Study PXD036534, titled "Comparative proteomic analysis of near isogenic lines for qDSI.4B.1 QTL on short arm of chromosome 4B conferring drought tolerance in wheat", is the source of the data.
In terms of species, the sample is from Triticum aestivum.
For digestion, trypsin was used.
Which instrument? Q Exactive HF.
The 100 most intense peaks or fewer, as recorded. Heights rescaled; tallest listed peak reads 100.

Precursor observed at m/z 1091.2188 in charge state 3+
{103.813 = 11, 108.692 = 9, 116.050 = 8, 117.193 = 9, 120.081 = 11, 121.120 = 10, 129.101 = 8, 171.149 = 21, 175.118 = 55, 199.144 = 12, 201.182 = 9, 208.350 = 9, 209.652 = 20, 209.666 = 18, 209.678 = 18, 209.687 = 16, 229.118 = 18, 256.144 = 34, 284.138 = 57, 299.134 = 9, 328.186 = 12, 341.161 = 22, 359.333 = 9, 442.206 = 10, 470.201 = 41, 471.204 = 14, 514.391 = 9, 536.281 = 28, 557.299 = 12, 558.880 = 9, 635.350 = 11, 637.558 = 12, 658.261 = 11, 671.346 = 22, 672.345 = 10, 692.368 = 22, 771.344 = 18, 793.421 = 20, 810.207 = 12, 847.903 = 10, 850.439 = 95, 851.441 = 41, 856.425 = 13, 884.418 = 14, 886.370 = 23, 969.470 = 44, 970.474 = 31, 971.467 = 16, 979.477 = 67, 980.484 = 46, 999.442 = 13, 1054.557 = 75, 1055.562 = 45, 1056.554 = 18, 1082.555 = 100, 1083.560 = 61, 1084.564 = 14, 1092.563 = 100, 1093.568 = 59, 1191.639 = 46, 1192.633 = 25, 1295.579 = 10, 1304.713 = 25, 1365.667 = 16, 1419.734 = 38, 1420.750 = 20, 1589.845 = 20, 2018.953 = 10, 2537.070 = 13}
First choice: VVSDRNPSNLPWGEMGIDLVIEGTGVFVDR (very strong, 99%)
PTMs: none | Monoisotopic mass: 3270.6343 Da | Mass error: +0.1 ppm | Explained intensity: 69% | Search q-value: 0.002 | Precursor neutral mass: 3270.635 Da | Stretches of unproven order: S3-R5, P7-N9, P11-W12, G13-M15, G16-I17, V20-I21, F27-D29
Peaks accounted for: 175.12 = y1 | 536.28 = y4 | 635.35 = y5 | 692.37 = y6 | 793.42 = y7 | 850.44 = y8 | 979.48 = y9 | 1191.64 = y11 | 1304.71 = y12 | 1419.73 = y13 | 1589.85 = y15 | 199.14 = b2 | 557.30 = b5 | 671.35 = b6 | 969.47 = b9 | 1082.56 = b10 | 1365.67 = b12 | 171.15 = a2 | 1054.56 = a10 | 229.12 = internal ID | 256.14 = internal PW-CO | 284.14 = internal PW | 299.13 = internal NPS | 328.19 = internal DLV | 341.16 = internal PWG | 470.20 = internal PWGE | 658.26 = internal PWGEMG | 121.12 = reporter ion | 471.20 = internal PWGE M+1 | 672.35 = b6 M+1 | 851.44 = y8 M+1 | 970.47 = b9 M+1 | 980.48 = y9 M+1 | 1055.56 = a10 M+1 | 1083.56 = b10 M+1 | 1084.56 = b10 M+2 | 1192.63 = y11 M+1